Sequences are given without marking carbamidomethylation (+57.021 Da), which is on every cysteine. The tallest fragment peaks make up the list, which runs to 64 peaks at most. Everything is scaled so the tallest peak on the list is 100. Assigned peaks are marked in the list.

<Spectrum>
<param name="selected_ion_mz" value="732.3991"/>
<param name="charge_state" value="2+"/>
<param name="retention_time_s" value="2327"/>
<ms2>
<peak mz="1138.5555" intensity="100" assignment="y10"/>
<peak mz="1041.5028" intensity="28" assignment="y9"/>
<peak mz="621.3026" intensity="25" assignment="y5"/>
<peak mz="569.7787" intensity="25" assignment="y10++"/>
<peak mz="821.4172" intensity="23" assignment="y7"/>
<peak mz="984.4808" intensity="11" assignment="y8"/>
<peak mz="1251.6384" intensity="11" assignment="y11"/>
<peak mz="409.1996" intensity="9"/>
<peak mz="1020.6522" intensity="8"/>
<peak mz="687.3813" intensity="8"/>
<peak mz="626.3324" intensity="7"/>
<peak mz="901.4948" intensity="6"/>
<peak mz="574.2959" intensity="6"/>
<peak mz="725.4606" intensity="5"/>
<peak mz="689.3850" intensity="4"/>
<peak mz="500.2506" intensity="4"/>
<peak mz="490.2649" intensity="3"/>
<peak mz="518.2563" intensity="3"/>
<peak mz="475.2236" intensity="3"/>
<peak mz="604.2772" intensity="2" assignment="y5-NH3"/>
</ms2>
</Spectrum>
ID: IVLPGYSLPDAYR [secure, 99%]
Modifications: none
Chemical formula: C69H106N16O19
Monoisotopic mass: 1462.7820 Da
Precursor mass error: +1.1 ppm
Explained intensity: 78%
Cleavages seen: 6 of 12
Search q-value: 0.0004
Observed mass: 1462.784 Da

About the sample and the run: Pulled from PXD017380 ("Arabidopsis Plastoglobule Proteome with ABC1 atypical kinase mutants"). The biological material was derived from Arabidopsis thaliana. Conditions of this sample: strain: Col-0; time: 2.5 weeks growth; medium: soil, 16 hour photoperiod. Digestion was done with trypsin. MS used: Q Exactive.